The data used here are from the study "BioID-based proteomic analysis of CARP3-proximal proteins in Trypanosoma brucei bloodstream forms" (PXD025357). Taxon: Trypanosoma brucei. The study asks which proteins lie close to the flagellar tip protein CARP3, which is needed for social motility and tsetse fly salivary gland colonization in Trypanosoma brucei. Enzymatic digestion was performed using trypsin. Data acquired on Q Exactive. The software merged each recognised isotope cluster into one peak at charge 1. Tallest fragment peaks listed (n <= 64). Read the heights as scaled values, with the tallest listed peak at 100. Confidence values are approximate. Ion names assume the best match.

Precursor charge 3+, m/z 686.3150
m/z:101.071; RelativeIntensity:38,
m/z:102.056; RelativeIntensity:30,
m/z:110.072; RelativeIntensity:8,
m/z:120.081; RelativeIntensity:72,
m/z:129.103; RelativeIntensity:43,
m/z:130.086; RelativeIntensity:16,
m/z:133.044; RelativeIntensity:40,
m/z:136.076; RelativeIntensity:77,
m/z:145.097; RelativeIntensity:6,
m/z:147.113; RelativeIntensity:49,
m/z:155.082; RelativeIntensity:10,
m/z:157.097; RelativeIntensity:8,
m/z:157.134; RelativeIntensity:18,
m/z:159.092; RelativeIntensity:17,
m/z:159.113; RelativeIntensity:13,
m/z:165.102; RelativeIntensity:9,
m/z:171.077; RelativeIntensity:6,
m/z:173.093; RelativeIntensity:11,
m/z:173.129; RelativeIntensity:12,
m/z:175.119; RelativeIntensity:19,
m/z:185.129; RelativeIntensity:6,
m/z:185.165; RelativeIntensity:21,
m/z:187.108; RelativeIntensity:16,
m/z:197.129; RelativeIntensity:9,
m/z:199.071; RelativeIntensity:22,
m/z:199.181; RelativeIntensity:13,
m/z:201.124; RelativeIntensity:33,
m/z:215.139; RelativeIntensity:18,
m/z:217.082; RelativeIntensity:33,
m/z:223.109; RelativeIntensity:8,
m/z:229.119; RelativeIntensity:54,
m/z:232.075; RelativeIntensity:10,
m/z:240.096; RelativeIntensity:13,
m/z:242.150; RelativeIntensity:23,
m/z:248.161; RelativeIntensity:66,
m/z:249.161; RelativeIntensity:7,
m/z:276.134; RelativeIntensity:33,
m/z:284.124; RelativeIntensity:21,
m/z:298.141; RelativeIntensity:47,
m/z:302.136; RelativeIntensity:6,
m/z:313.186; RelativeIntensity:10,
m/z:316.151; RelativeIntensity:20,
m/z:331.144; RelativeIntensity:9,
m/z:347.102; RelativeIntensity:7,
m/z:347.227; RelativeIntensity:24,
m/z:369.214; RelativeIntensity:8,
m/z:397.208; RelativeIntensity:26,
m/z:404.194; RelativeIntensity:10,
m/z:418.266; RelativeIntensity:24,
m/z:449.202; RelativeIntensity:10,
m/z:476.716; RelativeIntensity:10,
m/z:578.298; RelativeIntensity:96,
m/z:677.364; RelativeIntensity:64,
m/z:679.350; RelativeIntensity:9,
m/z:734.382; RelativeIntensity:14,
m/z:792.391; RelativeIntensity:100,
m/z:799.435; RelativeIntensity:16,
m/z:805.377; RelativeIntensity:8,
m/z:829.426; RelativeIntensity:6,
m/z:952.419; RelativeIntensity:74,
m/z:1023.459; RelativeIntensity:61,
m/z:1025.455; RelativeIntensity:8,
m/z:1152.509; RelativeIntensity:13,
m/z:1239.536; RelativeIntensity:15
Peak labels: 147.11 y1; 248.16 y2; 347.23 y3; 418.27 y4; 578.30 y5; 677.36 y6; 792.39 y7; 952.42 y8; 476.72 y8++; 1023.46 y9; 1152.51 y10; 1239.54 y11; 229.12 b2; 316.15 b3; 129.10 y1-H2O; 130.09 y1-NH3; 298.14 b3-H2O; 397.21 b4-H2O; 201.12 a2; 159.11 int SV-CO; 187.11 int SV; 199.07 int SE-H2O; 217.08 int SE; 232.08 int AC[Carbamidomethyl]; 276.13 int FQ; 284.12 int DSV-H2O; 302.14 int DSV; 331.14 int VC[Carbamidomethyl]A; 347.10 int AC[Carbamidomethyl]D; 404.19 int FQQ; 449.20 int DSVF; 101.07 imm Q; 102.06 imm E; 120.08 imm F; 133.04 imm C(cam)
Match: IDSVFQQSEAC[Carbamidomethyl]DVC[Carbamidomethyl]AVTK (99%)
Modified residues: carbamidomethylation on C11 and carbamidomethylation on C14; Intensity explained: 75%; Bonds covered: 13 of 17; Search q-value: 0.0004; Neutral mass: 2055.923 Da; Residues whose order the peaks leave open: I1-D2, V4-Q7